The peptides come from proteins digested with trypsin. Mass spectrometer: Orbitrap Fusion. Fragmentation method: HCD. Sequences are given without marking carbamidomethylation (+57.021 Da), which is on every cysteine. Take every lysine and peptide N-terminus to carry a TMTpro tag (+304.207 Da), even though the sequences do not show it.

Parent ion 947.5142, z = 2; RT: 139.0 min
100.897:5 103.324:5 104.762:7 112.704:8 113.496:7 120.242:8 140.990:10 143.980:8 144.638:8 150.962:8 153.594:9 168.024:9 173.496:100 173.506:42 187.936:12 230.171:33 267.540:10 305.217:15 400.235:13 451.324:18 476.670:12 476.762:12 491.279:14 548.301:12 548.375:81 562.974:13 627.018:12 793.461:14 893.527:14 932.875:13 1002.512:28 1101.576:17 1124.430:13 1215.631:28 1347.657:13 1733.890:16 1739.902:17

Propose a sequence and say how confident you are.
GEGPELDVNMPK 99%

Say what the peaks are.
305.217 = intact tag, 451.324 = y1, 491.279 = b2, 548.301 = b3, 548.375 = y2, 793.461 = y4, 1002.512 = b7, 1101.576 = b8, 1215.631 = b9